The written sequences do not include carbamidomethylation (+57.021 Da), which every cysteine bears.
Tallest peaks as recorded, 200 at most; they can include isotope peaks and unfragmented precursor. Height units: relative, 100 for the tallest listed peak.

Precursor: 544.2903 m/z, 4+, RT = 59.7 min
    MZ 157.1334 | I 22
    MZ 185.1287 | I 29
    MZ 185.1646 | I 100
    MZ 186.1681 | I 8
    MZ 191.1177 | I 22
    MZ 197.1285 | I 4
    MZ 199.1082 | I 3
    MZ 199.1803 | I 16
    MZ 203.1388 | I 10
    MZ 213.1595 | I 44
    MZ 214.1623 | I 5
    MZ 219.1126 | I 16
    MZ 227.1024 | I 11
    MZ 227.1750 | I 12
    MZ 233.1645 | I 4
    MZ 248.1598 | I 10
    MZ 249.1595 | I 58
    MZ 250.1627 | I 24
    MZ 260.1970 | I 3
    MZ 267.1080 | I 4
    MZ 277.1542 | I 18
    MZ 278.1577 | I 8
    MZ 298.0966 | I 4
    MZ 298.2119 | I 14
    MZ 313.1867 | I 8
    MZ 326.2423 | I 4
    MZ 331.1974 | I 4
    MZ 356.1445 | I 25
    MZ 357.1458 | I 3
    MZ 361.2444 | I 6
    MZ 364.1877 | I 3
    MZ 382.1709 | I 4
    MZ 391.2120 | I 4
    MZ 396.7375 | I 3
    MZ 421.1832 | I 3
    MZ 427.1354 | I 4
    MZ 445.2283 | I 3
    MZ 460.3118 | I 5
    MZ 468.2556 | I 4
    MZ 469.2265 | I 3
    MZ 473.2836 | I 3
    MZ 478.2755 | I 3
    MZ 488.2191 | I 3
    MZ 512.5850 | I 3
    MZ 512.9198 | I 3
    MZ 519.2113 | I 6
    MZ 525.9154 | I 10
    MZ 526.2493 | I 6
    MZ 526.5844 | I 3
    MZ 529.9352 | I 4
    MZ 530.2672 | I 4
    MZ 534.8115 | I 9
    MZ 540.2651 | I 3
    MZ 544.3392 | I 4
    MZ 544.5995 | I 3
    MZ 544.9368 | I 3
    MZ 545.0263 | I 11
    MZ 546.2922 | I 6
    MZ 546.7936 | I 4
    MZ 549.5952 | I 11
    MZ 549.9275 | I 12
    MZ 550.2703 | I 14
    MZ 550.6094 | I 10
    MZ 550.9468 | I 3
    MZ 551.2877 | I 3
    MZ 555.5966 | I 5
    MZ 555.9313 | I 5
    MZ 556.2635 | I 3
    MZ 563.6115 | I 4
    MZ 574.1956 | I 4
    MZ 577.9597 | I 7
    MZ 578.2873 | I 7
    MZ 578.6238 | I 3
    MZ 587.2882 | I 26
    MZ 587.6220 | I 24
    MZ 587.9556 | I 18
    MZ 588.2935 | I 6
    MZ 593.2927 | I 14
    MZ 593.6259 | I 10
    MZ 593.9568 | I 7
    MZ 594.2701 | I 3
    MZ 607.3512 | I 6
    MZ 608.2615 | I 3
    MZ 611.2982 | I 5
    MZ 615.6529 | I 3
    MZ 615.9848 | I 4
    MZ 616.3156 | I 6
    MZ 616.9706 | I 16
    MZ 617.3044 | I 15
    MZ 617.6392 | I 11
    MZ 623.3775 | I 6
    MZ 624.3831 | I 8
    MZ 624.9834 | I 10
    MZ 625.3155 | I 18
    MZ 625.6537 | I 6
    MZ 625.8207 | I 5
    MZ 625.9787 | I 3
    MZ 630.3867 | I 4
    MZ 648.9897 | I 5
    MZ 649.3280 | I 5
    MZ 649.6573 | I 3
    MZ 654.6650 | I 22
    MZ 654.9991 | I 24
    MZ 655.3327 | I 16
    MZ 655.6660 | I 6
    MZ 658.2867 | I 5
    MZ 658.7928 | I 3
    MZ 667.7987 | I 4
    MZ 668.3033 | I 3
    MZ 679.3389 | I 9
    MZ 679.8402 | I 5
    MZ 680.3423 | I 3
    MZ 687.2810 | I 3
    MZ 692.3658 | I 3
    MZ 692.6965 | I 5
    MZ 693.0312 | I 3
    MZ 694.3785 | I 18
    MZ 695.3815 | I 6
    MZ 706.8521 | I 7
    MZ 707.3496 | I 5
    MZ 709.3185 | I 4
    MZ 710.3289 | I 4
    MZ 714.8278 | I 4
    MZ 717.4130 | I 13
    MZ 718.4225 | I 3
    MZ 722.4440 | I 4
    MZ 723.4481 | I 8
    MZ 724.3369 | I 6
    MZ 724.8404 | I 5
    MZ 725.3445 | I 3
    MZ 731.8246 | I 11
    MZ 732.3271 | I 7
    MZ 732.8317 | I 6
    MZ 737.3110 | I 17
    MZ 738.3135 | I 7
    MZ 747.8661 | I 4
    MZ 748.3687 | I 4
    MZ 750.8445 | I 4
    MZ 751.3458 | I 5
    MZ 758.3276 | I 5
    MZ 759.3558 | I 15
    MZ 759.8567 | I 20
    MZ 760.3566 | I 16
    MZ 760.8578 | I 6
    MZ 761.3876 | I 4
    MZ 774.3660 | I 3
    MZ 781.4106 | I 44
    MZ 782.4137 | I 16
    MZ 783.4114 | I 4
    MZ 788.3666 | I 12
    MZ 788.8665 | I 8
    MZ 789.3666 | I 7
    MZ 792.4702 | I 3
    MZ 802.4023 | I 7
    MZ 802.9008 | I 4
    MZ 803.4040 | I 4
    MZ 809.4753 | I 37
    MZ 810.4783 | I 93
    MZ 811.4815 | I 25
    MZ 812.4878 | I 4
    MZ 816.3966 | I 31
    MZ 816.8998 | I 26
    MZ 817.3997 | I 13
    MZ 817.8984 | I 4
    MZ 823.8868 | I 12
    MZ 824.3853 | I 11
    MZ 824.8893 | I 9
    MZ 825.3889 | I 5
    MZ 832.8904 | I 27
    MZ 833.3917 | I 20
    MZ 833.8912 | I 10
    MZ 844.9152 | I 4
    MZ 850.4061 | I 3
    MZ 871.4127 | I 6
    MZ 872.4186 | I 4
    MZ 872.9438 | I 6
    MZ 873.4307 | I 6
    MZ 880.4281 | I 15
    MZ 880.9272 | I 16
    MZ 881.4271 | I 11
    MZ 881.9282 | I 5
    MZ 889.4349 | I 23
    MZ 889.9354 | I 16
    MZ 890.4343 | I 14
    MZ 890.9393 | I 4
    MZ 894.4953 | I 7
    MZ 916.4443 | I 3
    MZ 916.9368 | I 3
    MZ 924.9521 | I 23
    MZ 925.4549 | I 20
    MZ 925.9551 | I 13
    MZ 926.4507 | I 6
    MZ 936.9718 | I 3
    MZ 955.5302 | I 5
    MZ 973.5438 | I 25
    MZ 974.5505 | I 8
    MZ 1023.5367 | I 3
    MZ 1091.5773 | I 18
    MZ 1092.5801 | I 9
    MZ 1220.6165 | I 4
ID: VLLALFCHEPCRPLHQLA
Est. probability: 0.99
Alternatives: none
Modifications: only the fixed ones; Calculated monoisotopic mass: 2173.1289 Da; Error: +1.5 ppm; Explained intensity: 39%; Backbone bonds with an ion: 12 of 17; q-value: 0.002; Source protein: Transcription intermediary factor 1-beta (TRIM28, Q13263); Specificity: one end was not made by the enzyme; Residues the ladder does not order: P10-L14, L17-A18
Matched peaks: 203.1388 is y2, 331.1974 is y3, 468.2556 is y4, 1091.5773 is y9, 546.2922 is y9++, 1220.6165 is y10, 679.3389 is y11++, 759.3558 is y12++, 832.8904 is y13++, 555.5966 is y13+++, 889.4349 is y14++, 593.2927 is y14+++, 924.9521 is y15++, 616.9706 is y15+++, 654.6650 is y16+++, 692.3658 is y17+++, 213.1595 is b2, 326.2423 is b3, 185.1287 is y2-H2O, 313.1867 is y3-H2O, 750.8445 is y12-NH3++, 823.8868 is y13-H2O++, 880.4281 is y14-H2O++, 916.4443 is y15-NH3++, 185.1646 is a2, 298.2119 is int(LLA), 427.1354 is int(CHE), 761.3876 is int(PCRPLH), 186.1681 is a2 13C, 214.1623 is b2 13C, 546.7936 is y9++ 13C, 555.9313 is y13+++ 13C, 556.2635 is y13+++ 13C2, 593.6259 is y14+++ 13C, 593.9568 is y14+++ 13C2, 617.3044 is y15+++ 13C, 617.6392 is y15+++ 13C2, 654.9991 is y16+++ 13C, 655.3327 is y16+++ 13C2, 655.6660 is y16+++ 13C3, 679.8402 is y11++ 13C, 680.3423 is y11++ 13C2, 692.6965 is y17+++ 13C, 693.0312 is y17+++ 13C2, 751.3458 is y12-NH3++ 13C, 759.8567 is y12++ 13C, 760.3566 is y12++ 13C2, 760.8578 is y12++ 13C3, 824.3853 is y13-H2O++ 13C, 824.8893 is y13-H2O++ 13C2, 825.3889 is y13-H2O++ 13C3, 833.3917 is y13++ 13C, 833.8912 is y13++ 13C2, 880.9272 is y14-H2O++ 13C, 881.4271 is y14-H2O++ 13C2, 881.9282 is y14-H2O++ 13C3, 889.9354 is y14++ 13C, 890.4343 is y14++ 13C2, 890.9393 is y14++ 13C3, 925.4549 is y15++ 13C, 925.9551 is y15++ 13C2, 926.4507 is y15++ 13C3, 1092.5801 is y9 13C

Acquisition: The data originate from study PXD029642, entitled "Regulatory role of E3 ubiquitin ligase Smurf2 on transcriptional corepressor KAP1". The sample comes from Homo sapiens. Enzymatic digestion was performed using trypsin. Peptides were fragmented with HCD and the spectra were recorded on Q Exactive.